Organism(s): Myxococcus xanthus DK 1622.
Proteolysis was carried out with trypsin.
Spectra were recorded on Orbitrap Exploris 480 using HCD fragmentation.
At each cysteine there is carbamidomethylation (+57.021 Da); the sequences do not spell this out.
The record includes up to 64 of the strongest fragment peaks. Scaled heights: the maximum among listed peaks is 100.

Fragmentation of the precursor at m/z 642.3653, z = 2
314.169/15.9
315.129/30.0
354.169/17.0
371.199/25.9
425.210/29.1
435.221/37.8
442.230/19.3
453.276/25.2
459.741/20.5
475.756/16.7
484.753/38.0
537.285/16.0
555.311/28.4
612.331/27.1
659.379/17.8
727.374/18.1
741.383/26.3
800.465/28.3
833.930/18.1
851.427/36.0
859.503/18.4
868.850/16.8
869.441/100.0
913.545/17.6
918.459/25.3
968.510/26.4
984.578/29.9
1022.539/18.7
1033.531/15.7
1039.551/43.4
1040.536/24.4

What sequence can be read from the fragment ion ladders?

The precursor is at m/z 642.3653, its charge is 2+, and its neutral mass is 1282.716 Da.

b series, N-terminal residue first, counted from a proton (1.007):
b? 371.199: +370.192 = a stretch that the mass alone does not identify
b? 442.230: +71.031 = A
b? 555.311: +113.081 = L/I
b? 612.331: +57.020 = G
b? 741.383: +129.052 = E
b? 869.441: +128.058 = Q
b? 968.510: +99.069 = V
b? 1039.551: +71.041 = A
How far from the last b ion to MH+ minus water? 226.16 = possibly L/I + L/I

Together the steps give [370.192 Da]ALGEQVA[226.16 Da], with each open stretch written as its mass. Leu and Ile weigh the same, so both are written L.

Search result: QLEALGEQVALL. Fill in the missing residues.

QLE accounts for the 370.192 gap (calc. 370.185).
LL accounts for the 226.16 gap (calc. 226.168).
The whole peptide comes to 1282.713 Da, against 1282.716 measured.

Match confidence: confident
Peak annotations: b3-NH3 354.169 | b3 371.199 | b4-NH3 425.210 | b4 442.230 | b5 555.311 | b6 612.331 | b7 741.383 | b8-H2O 851.427 | b8 869.441 | y9 913.545 | b9 968.510 | b10-NH3 1022.539 | b10 1039.551